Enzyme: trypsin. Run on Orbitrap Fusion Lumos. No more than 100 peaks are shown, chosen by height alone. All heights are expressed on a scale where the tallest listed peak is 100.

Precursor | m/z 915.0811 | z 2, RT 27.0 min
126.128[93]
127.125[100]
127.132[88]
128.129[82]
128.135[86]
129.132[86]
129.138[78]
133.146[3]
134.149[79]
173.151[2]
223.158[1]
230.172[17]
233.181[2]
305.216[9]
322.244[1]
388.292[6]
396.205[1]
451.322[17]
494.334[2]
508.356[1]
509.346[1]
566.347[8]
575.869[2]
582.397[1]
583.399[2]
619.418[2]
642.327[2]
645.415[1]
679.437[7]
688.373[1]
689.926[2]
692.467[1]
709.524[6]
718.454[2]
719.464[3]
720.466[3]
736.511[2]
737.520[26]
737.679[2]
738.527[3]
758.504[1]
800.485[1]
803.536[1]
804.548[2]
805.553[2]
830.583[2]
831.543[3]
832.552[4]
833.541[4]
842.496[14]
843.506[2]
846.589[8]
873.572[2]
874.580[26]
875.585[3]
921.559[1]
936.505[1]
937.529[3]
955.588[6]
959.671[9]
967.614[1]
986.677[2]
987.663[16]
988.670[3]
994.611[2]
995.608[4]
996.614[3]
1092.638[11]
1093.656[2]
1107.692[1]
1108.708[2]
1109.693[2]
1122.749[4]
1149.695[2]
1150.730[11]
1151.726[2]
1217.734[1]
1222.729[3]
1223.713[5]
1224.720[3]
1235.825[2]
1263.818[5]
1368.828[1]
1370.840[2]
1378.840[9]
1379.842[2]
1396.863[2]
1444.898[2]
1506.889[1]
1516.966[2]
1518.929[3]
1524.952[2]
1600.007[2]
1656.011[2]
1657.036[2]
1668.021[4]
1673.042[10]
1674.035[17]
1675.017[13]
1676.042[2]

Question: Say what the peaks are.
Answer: 451.322 [y1 +K[TMTpro]]; 566.347 [y2 +D]; 679.437 [y3 +I]; 842.496 [y4 +Y]; 955.588 [y5 +I]; 1092.638 [y6 +H]; 737.520 [b1 +[TMTpro]-K[TMTpro]]; 874.580 [b2 +H]; 987.663 [b3 +I]; 1150.730 [b4 +Y]; 575.869 [b4^2]; 1263.818 [b5 +I]; 1378.840 [b6 +D]; 689.926 [b6^2]; 709.524 [a1]; 846.589 [a2]; 959.671 [a3]; 1235.825 [a5]; 305.216 [intact tag]; 126.128 [reporter ion]; 127.125 [reporter ion]; 127.132 [reporter ion]; 128.129 [reporter ion]; 128.135 [reporter ion]; 129.132 [reporter ion]; 129.138 [reporter ion]; 133.146 [reporter ion]; 134.149 [reporter ion]; 738.527 [b1 isotope]; 843.506 [y4 isotope]; 875.585 [b2 isotope]; 988.670 [b3 isotope]; 1151.726 [b4 isotope]; 1379.842 [b6 isotope]

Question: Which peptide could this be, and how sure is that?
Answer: [TMTpro]-K[TMTpro]HIYIDK[TMTpro]
Reliability: high

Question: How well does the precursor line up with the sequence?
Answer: From the calculated m/z, 915.0769, an error of +4.6 ppm follows.

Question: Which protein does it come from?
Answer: Succinate--CoA ligase [ADP/GDP-forming] subunit alpha, mitochondrial (Suclg1, Q9WUM5), residues 48 to 54.